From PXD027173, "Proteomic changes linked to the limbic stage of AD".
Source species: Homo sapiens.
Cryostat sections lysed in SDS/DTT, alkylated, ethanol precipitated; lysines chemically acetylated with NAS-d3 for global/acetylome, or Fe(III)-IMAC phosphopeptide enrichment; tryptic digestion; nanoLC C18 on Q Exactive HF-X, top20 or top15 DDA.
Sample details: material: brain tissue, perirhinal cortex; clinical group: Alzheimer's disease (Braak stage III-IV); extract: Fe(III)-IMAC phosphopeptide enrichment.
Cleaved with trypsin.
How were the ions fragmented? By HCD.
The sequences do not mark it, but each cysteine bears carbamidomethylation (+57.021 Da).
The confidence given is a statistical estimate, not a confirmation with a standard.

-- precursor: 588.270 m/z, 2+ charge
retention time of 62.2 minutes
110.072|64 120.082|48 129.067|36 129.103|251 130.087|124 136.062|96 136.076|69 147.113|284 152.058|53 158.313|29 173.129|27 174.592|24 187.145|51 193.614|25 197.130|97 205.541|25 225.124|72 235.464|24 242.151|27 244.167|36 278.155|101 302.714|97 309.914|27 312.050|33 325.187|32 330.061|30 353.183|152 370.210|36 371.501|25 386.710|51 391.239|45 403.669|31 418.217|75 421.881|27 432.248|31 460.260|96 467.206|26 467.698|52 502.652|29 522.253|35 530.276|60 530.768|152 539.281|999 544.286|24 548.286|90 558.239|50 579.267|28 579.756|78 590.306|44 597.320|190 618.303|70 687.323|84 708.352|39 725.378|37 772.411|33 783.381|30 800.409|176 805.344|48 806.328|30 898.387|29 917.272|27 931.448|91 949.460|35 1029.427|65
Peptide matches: {"[Gln->pyro-Glu]-QLQQHS[Phospho]LMK": 0.99}
Formula: C47H79N14O17PS
Matched intensity: 70%
Bonds covered: 6 of 8
Source protein: Leucine-rich repeat transmembrane neuronal protein 4 (LRRTM4, Q86VH4)
Location: 456-464
Organism: Homo sapiens
Measured neutral mass: 1174.525 Da
Order not fixed by the main ion series: Q1-L2, Q4-H5
Peak assignments: 110.072 [imm(H)], 129.103 [y1-H2O+], 130.087 [y1-NH3+], 147.113 [y1+], 197.130 [a2+], 225.124 [b2+], 242.151 [int. LQ], 278.155 [y2+], 325.187 [a3+], 353.183 [b3+], 370.210 [int. LQQ], 391.239 [y3+], 403.669 [y6-NH3++], 460.260 [y4-H3PO4+], 467.206 [y7-H2O++], 467.698 [y7-NH3++], 539.281 [precursor-H3PO4++], 558.239 [y4+], 579.267 [precursor-H2O++], 579.756 [precursor-NH3++], 590.306 [a5+], 597.320 [y5-H3PO4+], 618.303 [b5+], 687.323 [b6-H3PO4+], 725.378 [y6-H3PO4+], 800.409 [b7-H3PO4+], 805.344 [y6-H2O+], 806.328 [y6-NH3+], 898.387 [b7+], 931.448 [b8-H3PO4+], 1029.427 [b8+]